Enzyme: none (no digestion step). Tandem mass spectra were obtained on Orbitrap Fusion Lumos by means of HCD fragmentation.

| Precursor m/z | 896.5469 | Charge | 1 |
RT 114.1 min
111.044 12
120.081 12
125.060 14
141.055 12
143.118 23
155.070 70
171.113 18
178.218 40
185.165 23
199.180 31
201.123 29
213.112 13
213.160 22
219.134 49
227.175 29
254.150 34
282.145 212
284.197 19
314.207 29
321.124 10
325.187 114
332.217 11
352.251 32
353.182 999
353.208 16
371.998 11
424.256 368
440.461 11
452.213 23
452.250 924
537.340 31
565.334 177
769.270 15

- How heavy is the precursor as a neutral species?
  Evaluating 1 × (m/z − 1.00728) gives 895.540 Da.

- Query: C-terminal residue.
  Leucine or isoleucine, symbol L/I.

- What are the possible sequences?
  (-17.03)-QAVAVILSL
Certainty: 99%

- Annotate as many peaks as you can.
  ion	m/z
int AV-CO	143.118
int AV	171.113
int VI-CO	185.165
int IL-CO	199.180
y2-H2O	201.123
int VI	213.160
y2	219.134
int IL	227.175
a3	254.150
b3	282.145
int AVI	284.197
y3-H2O	314.207
a4	325.187
y3	332.217
b4	353.182
a5	424.256
b5	452.250
a6	537.340
b6	565.334

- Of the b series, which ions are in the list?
  b3, b4, b5 and b6.

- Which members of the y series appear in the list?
  y2 and y3.

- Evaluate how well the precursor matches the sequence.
  Theoretical m/z 896.5451; mass error +2.0 ppm.